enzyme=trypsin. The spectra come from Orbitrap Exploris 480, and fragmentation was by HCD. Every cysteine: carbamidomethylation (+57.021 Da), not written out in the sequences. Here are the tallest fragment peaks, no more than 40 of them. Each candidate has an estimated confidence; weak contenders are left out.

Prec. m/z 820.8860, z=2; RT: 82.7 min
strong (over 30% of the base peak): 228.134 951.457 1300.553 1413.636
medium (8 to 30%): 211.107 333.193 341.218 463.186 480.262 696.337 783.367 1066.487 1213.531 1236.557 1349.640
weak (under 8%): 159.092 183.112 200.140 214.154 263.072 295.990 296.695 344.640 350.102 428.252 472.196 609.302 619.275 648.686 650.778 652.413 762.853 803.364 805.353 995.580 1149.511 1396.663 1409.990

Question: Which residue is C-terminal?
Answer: Residue: lysine (K).

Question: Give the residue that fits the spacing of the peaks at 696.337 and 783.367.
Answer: Difference 87.030, in line with serine (S) (residue mass 87.032).

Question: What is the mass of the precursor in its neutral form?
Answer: 1639.757 Da. Working: subtract the proton mass 1.00728 from the m/z, then multiply by 2.

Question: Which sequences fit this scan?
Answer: VQISM[+15.9949]DPASSEFWK
Match probability: 0.99

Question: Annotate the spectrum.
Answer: 228.134 -> b2; 951.457 -> y8; 1300.553 -> y11; 1413.636 -> y12; 1066.487 -> y9; 211.107 -> b2-NH3; 1236.557 -> y11-CH4SO; 1349.640 -> y12-CH4SO; 480.262 -> y3; 1213.531 -> y10; 783.367 -> y6; 341.218 -> b3; 333.193 -> y2; 696.337 -> y5; 463.186 -> int ISM[+15.9949]D; 159.092 -> immonium W; 350.102 -> int SM[+15.9949]D; 609.302 -> y4; 619.275 -> int PASSEF; 200.140 -> a2; 428.252 -> b4; 650.778 -> y11²⁺; 263.072 -> int M[+15.9949]D

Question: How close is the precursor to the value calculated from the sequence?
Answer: Using the theoretical m/z of 820.8849, one obtains an error of +1.4 ppm.

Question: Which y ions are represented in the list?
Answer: y2, y3, y4, y5, y6, y8, y9, y10, y11 and y12.

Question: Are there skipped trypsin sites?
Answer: Missed cleavages: none.

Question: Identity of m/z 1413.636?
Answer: The peak at m/z 1413.636 is assigned to y12, which represents the last 12 residues (ISMDPASSEFWK), charge 1+.